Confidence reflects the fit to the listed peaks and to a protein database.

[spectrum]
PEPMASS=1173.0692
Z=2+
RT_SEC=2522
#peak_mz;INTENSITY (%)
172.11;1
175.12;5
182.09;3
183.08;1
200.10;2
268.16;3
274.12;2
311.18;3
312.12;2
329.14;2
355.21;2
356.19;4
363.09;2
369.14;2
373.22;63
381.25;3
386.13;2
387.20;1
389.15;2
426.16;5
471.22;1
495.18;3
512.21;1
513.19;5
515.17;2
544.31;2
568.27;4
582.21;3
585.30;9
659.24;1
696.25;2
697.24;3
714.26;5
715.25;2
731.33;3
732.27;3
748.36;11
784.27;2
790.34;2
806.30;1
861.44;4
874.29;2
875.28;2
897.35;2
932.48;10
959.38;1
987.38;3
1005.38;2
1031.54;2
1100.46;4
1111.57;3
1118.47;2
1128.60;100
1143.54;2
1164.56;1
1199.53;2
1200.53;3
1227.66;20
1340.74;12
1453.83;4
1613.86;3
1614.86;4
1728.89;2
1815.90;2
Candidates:
1. QAEGGSSDC[+57.0215]LLVPVAIYPDPTR (high, 99%)
Molecular formula: C101H161N27O35S; Calculated mass: 2344.1369 Da; Intensity explained: 92%; Bond coverage: 16 of 21; From protein: Glutamine synthetase (Fjoh_2344, A5FHE1); Position in protein: 51-72; Protein's organism: Flavobacterium johnsoniae; Neutral mass: 2344.124 Da; Residues the ladder does not order: Q1-A2, G4-S6, P18-D19, P20-T21
Interpreted peaks: 1128.60 is y_10, 373.22 is y_3, 1227.66 is y_11, 1340.74 is y_12, 748.36 is y_6, 932.48 is y_8, 585.30 is y_5, 513.19 is b_6-NH3, 714.26 is b_8-H2O, 175.12 is y_1, 426.16 is b_5-NH3, 1453.83 is y_13, 1100.46 is b_11-H2O, 356.19 is y_3-NH3, 861.44 is y_7, 568.27 is y_5-NH3, 1614.86 is y_14 isotope, 987.38 is b_10-H2O, 1613.86 is y_14, 381.25 is int. PVAI, 1111.57 is y_10-NH3, 731.33 is y_6-NH3, 268.16 is int. PVA, 1200.53 is b_12-H2O isotope, 732.27 is b_8, 182.09 is b_2-H2O, 1728.89 is y_15, 1199.53 is b_12-H2O, 715.25 is b_8-NH3, 329.14 is b_3, 874.29 is b_9-H2O, 1031.54 is y_9, 200.10 is b_2, 274.12 is int. C[+57.0215]L, 312.12 is b_3-NH3, 1815.90 is y_16, 1005.38 is b_10, 363.09 is int. SDC[+57.0215], 369.14 is b_4-NH3, 389.15 is int. DC[+57.0215]L, 875.28 is b_9-NH3, 1118.47 is b_11, 355.21 is y_3-H2O, 544.31 is int. PVAIY, 1164.56 is precursor-NH3^2+, 387.20 is int. C[+57.0215]LL, 471.22 is y_4-NH3, 512.21 is b_6-H2O, 172.11 is a_2, 183.08 is b_2-NH3

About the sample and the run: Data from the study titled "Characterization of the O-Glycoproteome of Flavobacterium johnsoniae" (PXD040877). organism=Flavobacterium johnsoniae UW101. Recorded for this sample: strain: UW101; material: soluble fraction; extract: SDS-PAGE gel bands, trypsin digest. Protease used: trypsin. Spectrometer: Orbitrap Fusion Lumos.